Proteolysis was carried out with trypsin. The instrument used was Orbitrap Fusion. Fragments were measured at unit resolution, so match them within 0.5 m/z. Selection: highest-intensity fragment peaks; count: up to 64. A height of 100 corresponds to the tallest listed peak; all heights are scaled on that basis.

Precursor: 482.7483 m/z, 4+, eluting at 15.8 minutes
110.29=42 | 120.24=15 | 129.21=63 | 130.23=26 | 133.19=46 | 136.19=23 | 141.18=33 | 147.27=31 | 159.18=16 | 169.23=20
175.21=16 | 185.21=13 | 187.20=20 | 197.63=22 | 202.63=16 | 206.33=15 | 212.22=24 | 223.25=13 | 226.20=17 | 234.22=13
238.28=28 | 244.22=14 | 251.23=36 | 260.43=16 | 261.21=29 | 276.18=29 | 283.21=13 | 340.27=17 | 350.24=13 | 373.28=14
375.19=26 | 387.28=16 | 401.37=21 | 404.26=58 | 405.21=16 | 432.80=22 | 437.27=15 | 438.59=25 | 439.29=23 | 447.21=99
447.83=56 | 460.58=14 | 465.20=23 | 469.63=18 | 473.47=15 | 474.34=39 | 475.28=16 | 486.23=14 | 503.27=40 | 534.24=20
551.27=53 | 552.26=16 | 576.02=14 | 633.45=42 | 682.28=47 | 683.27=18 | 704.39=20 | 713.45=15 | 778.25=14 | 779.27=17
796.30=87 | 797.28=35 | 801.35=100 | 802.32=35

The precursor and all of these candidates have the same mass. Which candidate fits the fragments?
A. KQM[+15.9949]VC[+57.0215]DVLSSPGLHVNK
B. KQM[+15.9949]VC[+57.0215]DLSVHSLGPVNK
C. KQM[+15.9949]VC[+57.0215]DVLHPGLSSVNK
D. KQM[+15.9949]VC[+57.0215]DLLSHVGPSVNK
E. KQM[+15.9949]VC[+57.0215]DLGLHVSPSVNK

Choice C (KQM[+15.9949]VC[+57.0215]DVLHPGLSSVNK). The b and y ions that match come to 13 for A, 12 for B, 18 for C, 12 for D and 13 for E.

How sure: confident
Interpreted peaks: 110.29 [immonium H], 129.21 [b(2)++ or y(1)-H2O], 147.27 [y(1)], 202.63 [b(3)++], 261.21 [y(2)], 401.37 [y(8)++], 404.26 [b(3)], 405.21 [b(3) isotope], 439.29 [b(7)++], 447.21 [y(4)], 486.23 [b(4)-NH3], 503.27 [b(4)], 534.24 [y(5)], 576.02 [y(11)++], 633.45 [y(12)++], 704.39 [y(7)], 713.45 [y(13)++], 778.25 [b(6)], 801.35 [y(8)], 802.32 [y(8) isotope]